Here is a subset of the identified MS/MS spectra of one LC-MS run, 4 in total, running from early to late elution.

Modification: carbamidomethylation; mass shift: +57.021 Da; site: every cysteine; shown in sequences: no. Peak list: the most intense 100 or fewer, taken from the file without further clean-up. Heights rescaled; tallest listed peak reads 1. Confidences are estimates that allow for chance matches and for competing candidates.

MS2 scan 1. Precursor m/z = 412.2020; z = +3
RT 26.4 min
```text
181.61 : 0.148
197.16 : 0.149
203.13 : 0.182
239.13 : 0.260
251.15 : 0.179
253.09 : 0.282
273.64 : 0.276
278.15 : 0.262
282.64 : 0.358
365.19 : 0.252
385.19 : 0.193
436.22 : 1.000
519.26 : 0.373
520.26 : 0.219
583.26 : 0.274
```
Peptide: KIHDSAM(ox)ASMK (90%)
Modified residues: oxidation on M7 | Cleavages seen: 4 of 10 | Species: Ruegeria pomeroyi
Fragment matches: 181.61 -> b3-NH3 2+, 239.13 -> b4-NH3 2+, 251.15 -> internal IH, 253.09 -> internal HD, 278.15 -> y2, 282.64 -> b5-NH3 2+, 365.19 -> y3, 436.22 -> y4, 519.26 -> y5-CH4SO, 520.26 -> y5-CH4SO isotope, 583.26 -> y5

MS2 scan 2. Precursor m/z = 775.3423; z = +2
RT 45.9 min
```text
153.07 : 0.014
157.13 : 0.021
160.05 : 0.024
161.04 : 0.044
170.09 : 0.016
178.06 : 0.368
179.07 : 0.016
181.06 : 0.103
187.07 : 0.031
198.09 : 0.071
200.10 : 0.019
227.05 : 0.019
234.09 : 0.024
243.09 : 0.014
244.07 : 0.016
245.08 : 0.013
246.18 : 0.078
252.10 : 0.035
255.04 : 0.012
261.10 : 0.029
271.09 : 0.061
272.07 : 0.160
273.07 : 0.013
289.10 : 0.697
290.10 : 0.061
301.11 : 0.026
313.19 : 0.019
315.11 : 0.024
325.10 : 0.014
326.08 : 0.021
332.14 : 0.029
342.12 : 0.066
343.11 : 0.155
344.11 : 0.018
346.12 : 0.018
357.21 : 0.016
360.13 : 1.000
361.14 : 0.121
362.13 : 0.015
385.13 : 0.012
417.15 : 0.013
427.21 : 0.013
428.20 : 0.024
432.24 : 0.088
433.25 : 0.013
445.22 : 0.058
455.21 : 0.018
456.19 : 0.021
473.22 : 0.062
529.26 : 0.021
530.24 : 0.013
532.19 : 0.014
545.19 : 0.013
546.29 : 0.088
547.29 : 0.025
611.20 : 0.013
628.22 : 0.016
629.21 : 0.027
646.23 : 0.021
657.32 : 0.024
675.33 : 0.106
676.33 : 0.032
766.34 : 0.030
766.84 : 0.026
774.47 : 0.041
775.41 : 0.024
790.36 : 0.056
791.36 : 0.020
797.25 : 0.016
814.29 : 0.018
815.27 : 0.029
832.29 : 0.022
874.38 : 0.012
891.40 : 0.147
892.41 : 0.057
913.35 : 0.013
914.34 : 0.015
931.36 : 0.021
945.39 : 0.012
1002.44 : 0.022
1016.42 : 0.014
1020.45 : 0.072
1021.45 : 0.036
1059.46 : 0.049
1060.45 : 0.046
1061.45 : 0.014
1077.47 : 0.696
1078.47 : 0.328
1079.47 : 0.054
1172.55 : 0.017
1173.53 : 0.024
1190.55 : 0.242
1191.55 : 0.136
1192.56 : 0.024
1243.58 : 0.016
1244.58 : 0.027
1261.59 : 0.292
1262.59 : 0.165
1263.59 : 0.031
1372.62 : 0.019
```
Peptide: CQAIGETDENGEVK (99%)
Modified residues: only the fixed ones | Cleavages seen: 10 of 13 | Species: Ruegeria pomeroyi
Fragment matches: 187.07 -> internal GE, 200.10 -> internal QA, 245.08 -> internal DE, 246.18 -> y2, 261.10 -> a2, 271.09 -> b2-H2O, 272.07 -> b2-NH3, 273.07 -> b2-NH3 isotope, 289.10 -> b2, 290.10 -> b2 isotope, 301.11 -> internal ENG, 313.19 -> internal QAI, 332.14 -> a3, 342.12 -> b3-H2O, 343.11 -> b3-NH3, 344.11 -> b3-NH3 isotope, 346.12 -> internal ETD, 357.21 -> y3-H2O, 360.13 -> b3, 361.14 -> b3 isotope, 432.24 -> y4, 433.25 -> y4 isotope, 445.22 -> a4, 455.21 -> b4-H2O, 456.19 -> b4-NH3, 473.22 -> b4, 529.26 -> y5-NH3, 530.24 -> b5, 546.29 -> y5, 547.29 -> y5 isotope, 657.32 -> y6-H2O, 675.33 -> y6, 676.33 -> y6 isotope, 766.34 -> p-H2O 2+, 766.84 -> p-H2O 2+ isotope, 790.36 -> y7, 791.36 -> y7 isotope, 874.38 -> y8-NH3, 891.40 -> y8, 892.41 -> y8 isotope, 1002.44 -> y9-H2O, 1020.45 -> y9, 1021.45 -> y9 isotope, 1059.46 -> y10-H2O, 1077.47 -> y10, 1078.47 -> y10 isotope, 1079.47 -> y10 2nd isotope, 1172.55 -> y11-H2O, 1173.53 -> y11-NH3, 1190.55 -> y11, 1191.55 -> y11 isotope, 1192.56 -> y11 2nd isotope, 1243.58 -> y12-H2O, 1261.59 -> y12, 1262.59 -> y12 isotope, 1263.59 -> y12 2nd isotope, 1372.62 -> y13-NH3

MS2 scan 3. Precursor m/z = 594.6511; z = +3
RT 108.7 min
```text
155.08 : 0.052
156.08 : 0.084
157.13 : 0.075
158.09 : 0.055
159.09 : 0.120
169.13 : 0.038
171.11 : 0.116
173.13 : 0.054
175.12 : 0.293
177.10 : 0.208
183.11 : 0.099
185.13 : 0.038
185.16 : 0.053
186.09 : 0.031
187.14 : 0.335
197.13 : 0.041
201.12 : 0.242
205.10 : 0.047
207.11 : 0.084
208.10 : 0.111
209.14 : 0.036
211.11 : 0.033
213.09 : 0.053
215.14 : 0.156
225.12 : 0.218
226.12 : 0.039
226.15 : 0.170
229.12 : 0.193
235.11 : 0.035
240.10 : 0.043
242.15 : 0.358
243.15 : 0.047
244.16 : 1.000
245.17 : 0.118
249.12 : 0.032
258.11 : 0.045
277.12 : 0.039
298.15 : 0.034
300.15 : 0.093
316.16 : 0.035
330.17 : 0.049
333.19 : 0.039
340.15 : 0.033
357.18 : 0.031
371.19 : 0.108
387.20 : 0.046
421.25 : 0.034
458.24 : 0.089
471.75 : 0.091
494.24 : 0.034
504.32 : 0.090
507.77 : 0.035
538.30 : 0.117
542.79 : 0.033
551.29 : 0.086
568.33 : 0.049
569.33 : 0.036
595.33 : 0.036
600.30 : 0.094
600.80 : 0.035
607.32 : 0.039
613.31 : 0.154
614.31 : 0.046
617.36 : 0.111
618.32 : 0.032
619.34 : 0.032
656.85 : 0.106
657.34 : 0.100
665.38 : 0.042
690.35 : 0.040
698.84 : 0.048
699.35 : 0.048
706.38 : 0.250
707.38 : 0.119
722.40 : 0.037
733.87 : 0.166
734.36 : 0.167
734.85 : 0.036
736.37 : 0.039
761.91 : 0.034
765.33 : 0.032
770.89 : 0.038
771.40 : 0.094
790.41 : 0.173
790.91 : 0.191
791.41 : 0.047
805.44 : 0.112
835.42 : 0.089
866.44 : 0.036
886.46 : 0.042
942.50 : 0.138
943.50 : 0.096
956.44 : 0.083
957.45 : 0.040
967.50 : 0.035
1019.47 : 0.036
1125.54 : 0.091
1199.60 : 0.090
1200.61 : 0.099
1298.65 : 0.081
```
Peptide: LQEVLDAAHVSDFLPK (99%)
Modified residues: none | Cleavages seen: 11 of 15 | Species: Ruegeria pomeroyi
Fragment matches: 225.12 -> b2-NH3, 226.15 -> y2-H2O, 242.15 -> b2, 243.15 -> b2 isotope, 244.16 -> y2, 245.17 -> y2 isotope, 258.11 -> internal DAA, 300.15 -> internal LDA, 357.18 -> internal QEV, 371.19 -> b3, 471.75 -> y8 2+, 504.32 -> y4, 542.79 -> y10 2+, 600.30 -> y11 2+, 600.80 -> y11 2+ isotope, 619.34 -> y5, 656.85 -> y12 2+, 657.34 -> y12 2+ isotope, 706.38 -> y6, 707.38 -> y6 isotope, 761.91 -> y14-H2O 2+, 770.89 -> y14 2+, 805.44 -> y7, 942.50 -> y8, 943.50 -> y8 isotope, 1199.60 -> y11

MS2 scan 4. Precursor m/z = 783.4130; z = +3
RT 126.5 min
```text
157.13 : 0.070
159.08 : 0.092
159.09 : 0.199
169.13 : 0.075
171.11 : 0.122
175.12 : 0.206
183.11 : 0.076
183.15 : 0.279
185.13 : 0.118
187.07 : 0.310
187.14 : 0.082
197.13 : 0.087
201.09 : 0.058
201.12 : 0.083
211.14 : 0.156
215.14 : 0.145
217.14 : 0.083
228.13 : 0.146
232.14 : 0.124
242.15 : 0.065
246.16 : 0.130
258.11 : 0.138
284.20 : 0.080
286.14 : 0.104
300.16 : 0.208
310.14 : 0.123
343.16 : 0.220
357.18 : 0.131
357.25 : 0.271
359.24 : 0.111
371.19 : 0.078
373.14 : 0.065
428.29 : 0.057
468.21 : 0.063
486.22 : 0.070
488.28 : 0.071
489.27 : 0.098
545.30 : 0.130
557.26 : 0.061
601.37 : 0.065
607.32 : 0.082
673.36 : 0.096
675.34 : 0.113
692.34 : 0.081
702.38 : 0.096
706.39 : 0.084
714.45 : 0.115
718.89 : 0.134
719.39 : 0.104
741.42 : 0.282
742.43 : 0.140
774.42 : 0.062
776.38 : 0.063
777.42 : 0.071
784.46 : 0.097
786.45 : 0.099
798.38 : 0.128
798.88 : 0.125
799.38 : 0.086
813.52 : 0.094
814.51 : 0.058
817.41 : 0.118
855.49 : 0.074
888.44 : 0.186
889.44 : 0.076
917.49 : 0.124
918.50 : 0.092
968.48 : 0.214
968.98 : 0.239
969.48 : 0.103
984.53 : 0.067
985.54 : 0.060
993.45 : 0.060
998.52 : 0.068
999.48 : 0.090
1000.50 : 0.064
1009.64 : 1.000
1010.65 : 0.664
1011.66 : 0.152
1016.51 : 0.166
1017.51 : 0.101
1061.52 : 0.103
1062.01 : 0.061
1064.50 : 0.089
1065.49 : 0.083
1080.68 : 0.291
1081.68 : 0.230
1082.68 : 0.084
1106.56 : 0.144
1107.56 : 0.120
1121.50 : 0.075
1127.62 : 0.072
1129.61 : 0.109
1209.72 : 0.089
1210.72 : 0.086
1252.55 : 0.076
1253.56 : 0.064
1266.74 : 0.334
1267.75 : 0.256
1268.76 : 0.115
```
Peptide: DLAAHVVASGGQLIQADVEDIAR (98%)
Modified residues: none | Cleavages seen: 13 of 22 | Species: Ruegeria pomeroyi
Fragment matches: 175.12 -> y1, 201.12 -> a2, 246.16 -> y2, 300.16 -> b3, 359.24 -> y3, 371.19 -> b4, 607.32 -> b6, 702.38 -> y6, 706.39 -> b7, 777.42 -> b8, 817.41 -> y7, 888.44 -> y8, 889.44 -> y8 isotope, 999.48 -> y9-NH3, 1016.51 -> y9, 1017.51 -> y9 isotope, 1106.56 -> b12, 1107.56 -> b12 isotope
Probably co-isolated: GIDYITDMPPDPIMIQGLEAR (3+, m/z 782.39): 171.11 -> b2, 286.14 -> b3, 488.28 -> y4, 545.30 -> y5, 673.36 -> y6, 786.45 -> y7, 917.49 -> y8, 1127.62 -> y10

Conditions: Species listed for the study: Alteromonas macleodii and Ruegeria pomeroyi DSS-3. Proteolysis: trypsin. The mass spectrometer used for acquisition was Orbitrap Fusion.